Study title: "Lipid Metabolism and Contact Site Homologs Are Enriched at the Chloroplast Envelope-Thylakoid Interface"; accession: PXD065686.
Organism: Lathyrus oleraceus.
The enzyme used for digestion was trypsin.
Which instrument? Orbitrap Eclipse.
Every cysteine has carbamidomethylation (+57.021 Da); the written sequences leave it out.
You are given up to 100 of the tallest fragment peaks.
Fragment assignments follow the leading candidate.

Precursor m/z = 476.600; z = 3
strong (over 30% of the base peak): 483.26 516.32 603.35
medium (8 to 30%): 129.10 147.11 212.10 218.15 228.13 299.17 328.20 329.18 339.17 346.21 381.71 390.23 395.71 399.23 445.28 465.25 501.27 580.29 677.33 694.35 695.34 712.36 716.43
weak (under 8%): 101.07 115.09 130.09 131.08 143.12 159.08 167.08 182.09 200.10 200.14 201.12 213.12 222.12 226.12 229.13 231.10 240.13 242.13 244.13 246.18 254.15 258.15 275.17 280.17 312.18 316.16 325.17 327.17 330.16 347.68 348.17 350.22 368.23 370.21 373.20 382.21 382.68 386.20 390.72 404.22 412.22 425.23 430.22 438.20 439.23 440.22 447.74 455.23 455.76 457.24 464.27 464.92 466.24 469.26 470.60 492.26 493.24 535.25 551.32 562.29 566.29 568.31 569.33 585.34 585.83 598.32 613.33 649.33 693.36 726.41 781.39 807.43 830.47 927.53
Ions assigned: 101.07: Q immonium, 129.10: y1-H2O, 130.09: y1-NH3, 131.08: SA-CO internal, 147.11: y1, 159.08: SA internal, 200.10: QA internal, 200.14: y2-H2O, 201.12: y2-NH3, 212.10: PN internal, 218.15: y2, 228.13: NI internal, 240.13: b2-H2O, 242.13: b4-H2O^2+, 244.13: KD internal, 258.15: b2, 299.17: AVQ internal, 328.20: y3-H2O, 329.18: y3-NH3, 346.21: y3, 347.68: b6-H2O^2+, 348.17: b6-NH3^2+, 368.23: b3-H2O, 370.21: AVQA internal, 386.20: NISA internal, 404.22: b7-H2O^2+, 412.22: PNIS internal, 440.22: DPNI internal, 445.28: y4, 447.74: b8-H2O^2+, 455.23: KDPN internal, 455.76: y9-NH3^2+, 464.27: y9^2+, 470.60: precursor-H2O^3+, 483.26: b4-H2O, 492.26: b9^2+, 501.27: b4, 516.32: y5, 585.34: y6-H2O, 585.83: y11^2+, 598.32: b5, 603.35: y6, 694.35: b6-H2O, 695.34: b6-NH3, 712.36: b6, 716.43: y7, 807.43: b7-H2O, 830.47: y8, 927.53: y9
Possible sequences:
* EKKDPNISAVQAK | 0.99
Modifications: none
Theoretical neutral mass: 1426.7780 Da
Bonds covered: 10 of 12
Residues the ladder does not order: E1-K2, K3-D4